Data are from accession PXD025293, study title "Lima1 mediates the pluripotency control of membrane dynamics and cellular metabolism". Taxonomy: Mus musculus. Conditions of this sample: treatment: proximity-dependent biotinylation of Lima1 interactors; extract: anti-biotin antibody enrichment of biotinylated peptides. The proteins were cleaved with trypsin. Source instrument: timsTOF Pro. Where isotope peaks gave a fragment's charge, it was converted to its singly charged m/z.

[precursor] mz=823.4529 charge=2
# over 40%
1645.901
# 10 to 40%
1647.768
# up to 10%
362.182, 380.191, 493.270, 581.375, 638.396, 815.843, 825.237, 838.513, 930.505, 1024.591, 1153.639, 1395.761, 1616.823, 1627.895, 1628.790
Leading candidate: HLELEWTVGPIPVR (strong, 90%)
PTMs: none | Chemical formula: C77H120N20O20 | Mass error: -4.6 ppm | Explained intensity: 77% | Backbone bonds with an ion: 7 of 13 | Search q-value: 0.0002 | Species: Mus musculus | Observed mass: 1644.891 Da
Explained peaks: 581.375 y5, 638.396 y6, 838.513 y8, 1024.591 y9, 1153.639 y10, 1395.761 y12, 380.191 b3, 362.182 b3-H2O, 1645.901 p